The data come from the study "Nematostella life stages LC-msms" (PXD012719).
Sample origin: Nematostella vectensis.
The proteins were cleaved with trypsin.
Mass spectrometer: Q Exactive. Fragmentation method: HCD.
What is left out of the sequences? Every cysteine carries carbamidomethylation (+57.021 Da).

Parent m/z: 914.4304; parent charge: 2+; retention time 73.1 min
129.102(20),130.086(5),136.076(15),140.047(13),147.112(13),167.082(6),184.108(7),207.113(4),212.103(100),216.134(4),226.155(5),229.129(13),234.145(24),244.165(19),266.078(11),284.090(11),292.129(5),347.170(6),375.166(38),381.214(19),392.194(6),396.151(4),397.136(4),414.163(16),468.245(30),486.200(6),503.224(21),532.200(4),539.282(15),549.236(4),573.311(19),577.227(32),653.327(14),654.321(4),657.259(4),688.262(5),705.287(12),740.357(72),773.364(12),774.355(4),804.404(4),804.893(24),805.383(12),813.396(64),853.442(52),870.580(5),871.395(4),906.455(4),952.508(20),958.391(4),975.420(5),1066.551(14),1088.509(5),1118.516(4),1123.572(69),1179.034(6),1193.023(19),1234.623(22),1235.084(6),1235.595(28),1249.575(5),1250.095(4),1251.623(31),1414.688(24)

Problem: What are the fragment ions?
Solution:
m/z 147.112: y1
m/z 234.145: y2
m/z 381.214: y3
m/z 468.245: y4
m/z 539.282: y5
m/z 653.327: y6
m/z 740.357: y7
m/z 853.442: y8
m/z 952.508: y9
m/z 1066.551: y10
m/z 1123.572: y11
m/z 1251.623: y12
m/z 1414.688: y13
m/z 813.396: y15^2
m/z 414.163: b4
m/z 577.227: b5
m/z 705.287: b6
m/z 975.420: b9
m/z 1088.509: b10
m/z 129.102: y1-H2O
m/z 130.086: y1-NH3
m/z 216.134: y2-H2O
m/z 1234.623: y12-NH3
m/z 804.404: y15-H2O^2
m/z 804.893: y15-NH3^2
m/z 396.151: b4-H2O
m/z 397.136: b4-NH3
m/z 688.262: b6-NH3
m/z 958.391: b9-NH3
m/z 184.108: internal PN-CO
m/z 212.103: internal PN
m/z 292.129: internal YQ
m/z 375.166: internal PNY
m/z 503.224: internal PNYQ
m/z 136.076: imm Y

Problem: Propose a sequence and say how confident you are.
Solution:
#1 SDPNYQGNVISNASFSK (0.99)

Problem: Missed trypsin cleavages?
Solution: It has none.